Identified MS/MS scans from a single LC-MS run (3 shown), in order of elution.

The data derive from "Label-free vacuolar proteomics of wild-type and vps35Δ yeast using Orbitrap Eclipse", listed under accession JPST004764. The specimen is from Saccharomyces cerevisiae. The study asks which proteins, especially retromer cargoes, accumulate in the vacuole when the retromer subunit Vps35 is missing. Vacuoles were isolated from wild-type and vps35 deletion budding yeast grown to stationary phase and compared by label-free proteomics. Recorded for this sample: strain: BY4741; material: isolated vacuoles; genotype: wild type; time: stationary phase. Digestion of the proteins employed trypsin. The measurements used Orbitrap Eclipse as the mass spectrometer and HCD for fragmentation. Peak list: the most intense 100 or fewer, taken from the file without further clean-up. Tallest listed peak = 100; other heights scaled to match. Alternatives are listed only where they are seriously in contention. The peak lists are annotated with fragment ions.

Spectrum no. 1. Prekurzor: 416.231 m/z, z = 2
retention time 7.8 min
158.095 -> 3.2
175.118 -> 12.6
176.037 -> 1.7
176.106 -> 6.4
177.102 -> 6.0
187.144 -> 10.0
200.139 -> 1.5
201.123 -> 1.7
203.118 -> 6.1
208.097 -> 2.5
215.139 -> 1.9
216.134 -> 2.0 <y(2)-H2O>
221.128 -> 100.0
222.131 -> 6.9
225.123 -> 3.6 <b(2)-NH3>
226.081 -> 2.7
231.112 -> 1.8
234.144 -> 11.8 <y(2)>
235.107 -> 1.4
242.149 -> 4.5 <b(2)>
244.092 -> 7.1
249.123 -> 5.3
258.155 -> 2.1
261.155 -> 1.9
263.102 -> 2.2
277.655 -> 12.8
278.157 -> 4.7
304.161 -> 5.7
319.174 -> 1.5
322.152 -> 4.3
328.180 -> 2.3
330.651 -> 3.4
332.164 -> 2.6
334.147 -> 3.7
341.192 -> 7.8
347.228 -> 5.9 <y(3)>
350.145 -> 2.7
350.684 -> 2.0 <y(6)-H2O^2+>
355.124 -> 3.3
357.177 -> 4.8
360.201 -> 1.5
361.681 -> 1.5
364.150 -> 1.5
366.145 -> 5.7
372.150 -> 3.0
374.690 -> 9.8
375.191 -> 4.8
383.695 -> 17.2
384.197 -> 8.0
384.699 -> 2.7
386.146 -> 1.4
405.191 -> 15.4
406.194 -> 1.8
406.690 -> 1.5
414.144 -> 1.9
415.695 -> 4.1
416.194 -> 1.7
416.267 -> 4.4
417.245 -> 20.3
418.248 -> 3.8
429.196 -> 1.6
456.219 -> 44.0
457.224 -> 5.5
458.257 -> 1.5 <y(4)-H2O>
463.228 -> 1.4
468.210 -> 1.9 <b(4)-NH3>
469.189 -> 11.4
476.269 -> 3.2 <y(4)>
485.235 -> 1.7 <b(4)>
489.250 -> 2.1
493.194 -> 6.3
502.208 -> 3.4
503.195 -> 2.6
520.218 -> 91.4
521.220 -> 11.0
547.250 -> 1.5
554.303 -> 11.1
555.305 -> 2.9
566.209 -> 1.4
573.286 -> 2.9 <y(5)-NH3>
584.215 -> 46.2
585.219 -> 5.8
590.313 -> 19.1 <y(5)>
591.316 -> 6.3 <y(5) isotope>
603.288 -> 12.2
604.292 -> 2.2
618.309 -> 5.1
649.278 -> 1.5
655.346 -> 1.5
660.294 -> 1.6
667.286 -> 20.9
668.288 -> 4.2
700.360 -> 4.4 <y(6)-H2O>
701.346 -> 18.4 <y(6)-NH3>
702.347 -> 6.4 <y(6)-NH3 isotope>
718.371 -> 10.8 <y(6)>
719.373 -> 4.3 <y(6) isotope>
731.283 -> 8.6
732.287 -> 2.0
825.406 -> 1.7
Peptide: LQNEISK
Match probability: 85%

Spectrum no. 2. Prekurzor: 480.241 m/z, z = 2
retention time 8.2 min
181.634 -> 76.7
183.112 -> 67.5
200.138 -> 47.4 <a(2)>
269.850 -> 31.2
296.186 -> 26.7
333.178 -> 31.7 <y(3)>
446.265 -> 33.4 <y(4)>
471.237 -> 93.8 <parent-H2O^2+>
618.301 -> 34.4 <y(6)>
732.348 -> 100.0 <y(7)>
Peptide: QVNGDLGEK
Match probability: 99%
Species: Saccharomyces cerevisiae

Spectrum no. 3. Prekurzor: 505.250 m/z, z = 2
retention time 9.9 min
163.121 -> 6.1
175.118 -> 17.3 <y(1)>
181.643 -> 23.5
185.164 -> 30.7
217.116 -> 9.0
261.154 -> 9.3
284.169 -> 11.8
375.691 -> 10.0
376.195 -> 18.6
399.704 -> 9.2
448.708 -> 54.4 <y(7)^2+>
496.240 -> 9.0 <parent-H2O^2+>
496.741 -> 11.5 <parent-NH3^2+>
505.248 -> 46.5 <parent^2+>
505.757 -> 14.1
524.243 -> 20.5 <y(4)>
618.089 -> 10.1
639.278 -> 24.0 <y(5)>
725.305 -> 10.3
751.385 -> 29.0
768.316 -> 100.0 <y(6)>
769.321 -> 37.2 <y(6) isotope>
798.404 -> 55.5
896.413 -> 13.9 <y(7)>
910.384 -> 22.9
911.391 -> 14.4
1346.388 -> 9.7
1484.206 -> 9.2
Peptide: IKEDSFDR
Match probability: 99%
Species: Saccharomyces cerevisiae